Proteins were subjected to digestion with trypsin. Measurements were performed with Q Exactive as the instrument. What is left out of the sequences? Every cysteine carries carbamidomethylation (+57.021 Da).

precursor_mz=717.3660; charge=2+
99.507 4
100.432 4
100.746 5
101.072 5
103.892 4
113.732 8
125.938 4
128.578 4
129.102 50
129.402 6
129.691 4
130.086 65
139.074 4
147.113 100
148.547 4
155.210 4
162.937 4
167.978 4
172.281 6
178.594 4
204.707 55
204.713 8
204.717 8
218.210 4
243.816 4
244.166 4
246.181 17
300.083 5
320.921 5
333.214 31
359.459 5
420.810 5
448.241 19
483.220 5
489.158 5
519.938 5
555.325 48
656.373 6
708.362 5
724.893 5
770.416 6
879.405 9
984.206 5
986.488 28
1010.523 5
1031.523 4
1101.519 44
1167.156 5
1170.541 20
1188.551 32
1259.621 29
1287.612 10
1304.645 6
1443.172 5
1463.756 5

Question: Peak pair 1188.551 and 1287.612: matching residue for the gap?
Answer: The interval measures 99.061 and matches valine (V), residue mass 99.068.

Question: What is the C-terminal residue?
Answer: Lysine, i.e. K.

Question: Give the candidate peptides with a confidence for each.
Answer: RLGLDTNTDDSVK
Chance of being right: 99%

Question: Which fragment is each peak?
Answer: y1 +K at 147.113; y2 +V at 246.181; y3 +S at 333.214; y4 +D at 448.241; y8 at 879.405; b5 at 555.325; b6 +T at 656.373; b7 +N at 770.416; b9 +TD at 986.488; b10 +D at 1101.519; b11 +S at 1188.551; b12 +V at 1287.612; y1-H2O at 129.102; y1-NH3 at 130.086; y12-H2O at 1259.621; b11-H2O at 1170.541; precursor-H2O++ at 708.362

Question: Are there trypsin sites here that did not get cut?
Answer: missed=1; after R1.

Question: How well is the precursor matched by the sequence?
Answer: Computed m/z 717.3652, giving +1.2 ppm error.

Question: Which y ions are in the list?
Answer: y1, y2, y3, y4 and y8.